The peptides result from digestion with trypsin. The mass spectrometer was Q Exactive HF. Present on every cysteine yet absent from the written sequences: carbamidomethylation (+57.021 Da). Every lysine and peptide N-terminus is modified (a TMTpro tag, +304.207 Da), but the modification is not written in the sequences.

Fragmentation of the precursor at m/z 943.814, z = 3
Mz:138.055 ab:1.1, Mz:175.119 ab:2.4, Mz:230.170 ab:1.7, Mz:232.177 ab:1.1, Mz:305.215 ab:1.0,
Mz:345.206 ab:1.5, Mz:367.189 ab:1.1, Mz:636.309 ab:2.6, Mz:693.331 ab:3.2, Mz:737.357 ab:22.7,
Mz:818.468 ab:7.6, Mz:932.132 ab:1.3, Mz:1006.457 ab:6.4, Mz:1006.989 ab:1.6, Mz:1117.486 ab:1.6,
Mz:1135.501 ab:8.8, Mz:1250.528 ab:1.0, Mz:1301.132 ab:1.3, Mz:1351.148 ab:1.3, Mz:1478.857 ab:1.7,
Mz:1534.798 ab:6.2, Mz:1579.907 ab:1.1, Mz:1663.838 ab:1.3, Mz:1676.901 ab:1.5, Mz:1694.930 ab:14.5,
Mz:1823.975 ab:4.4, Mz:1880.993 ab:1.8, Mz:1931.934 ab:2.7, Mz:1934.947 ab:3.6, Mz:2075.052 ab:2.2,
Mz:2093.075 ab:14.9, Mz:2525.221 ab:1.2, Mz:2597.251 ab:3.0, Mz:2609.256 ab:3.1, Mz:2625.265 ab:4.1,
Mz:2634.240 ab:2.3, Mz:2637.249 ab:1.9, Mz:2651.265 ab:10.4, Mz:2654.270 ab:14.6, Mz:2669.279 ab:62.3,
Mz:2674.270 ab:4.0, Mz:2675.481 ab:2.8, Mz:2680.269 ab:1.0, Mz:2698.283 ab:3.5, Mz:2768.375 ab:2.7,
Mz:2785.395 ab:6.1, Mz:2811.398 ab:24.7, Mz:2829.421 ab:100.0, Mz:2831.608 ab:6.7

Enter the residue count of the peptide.
Its length is 19 residues.

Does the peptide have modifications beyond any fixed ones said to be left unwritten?
No, none to report.

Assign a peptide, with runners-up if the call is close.
LREDNNKTDEGPDTPSYNR
How sure: 0.99

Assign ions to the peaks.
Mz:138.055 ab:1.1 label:n/a, Mz:175.119 ab:2.4 label:y1+, Mz:230.170 ab:1.7 label:n/a, Mz:232.177 ab:1.1 label:n/a, Mz:305.215 ab:1.0 label:cleaved tag,
Mz:345.206 ab:1.5 label:n/a, Mz:367.189 ab:1.1 label:n/a, Mz:636.309 ab:2.6 label:y5+, Mz:693.331 ab:3.2 label:n/a, Mz:737.357 ab:22.7 label:y6+,
Mz:818.468 ab:7.6 label:b4+, Mz:932.132 ab:1.3 label:n/a, Mz:1006.457 ab:6.4 label:y9+, Mz:1006.989 ab:1.6 label:n/a, Mz:1117.486 ab:1.6 label:y10-H2O+,
Mz:1135.501 ab:8.8 label:y10+, Mz:1250.528 ab:1.0 label:y11+, Mz:1301.132 ab:1.3 label:n/a, Mz:1351.148 ab:1.3 label:n/a, Mz:1478.857 ab:1.7 label:b7+,
Mz:1534.798 ab:6.2 label:n/a, Mz:1579.907 ab:1.1 label:b8+, Mz:1663.838 ab:1.3 label:n/a, Mz:1676.901 ab:1.5 label:n/a, Mz:1694.930 ab:14.5 label:b9+,
Mz:1823.975 ab:4.4 label:b10+, Mz:1880.993 ab:1.8 label:b11+, Mz:1931.934 ab:2.7 label:n/a, Mz:1934.947 ab:3.6 label:n/a, Mz:2075.052 ab:2.2 label:b13-H2O+,
Mz:2093.075 ab:14.9 label:b13+, Mz:2525.221 ab:1.2 label:n/a, Mz:2597.251 ab:3.0 label:n/a, Mz:2609.256 ab:3.1 label:n/a, Mz:2625.265 ab:4.1 label:n/a,
Mz:2634.240 ab:2.3 label:n/a, Mz:2637.249 ab:1.9 label:n/a, Mz:2651.265 ab:10.4 label:n/a, Mz:2654.270 ab:14.6 label:n/a, Mz:2669.279 ab:62.3 label:n/a,
Mz:2674.270 ab:4.0 label:n/a, Mz:2675.481 ab:2.8 label:n/a, Mz:2680.269 ab:1.0 label:n/a, Mz:2698.283 ab:3.5 label:n/a, Mz:2768.375 ab:2.7 label:n/a,
Mz:2785.395 ab:6.1 label:n/a, Mz:2811.398 ab:24.7 label:n/a, Mz:2829.421 ab:100.0 label:p+, Mz:2831.608 ab:6.7 label:n/a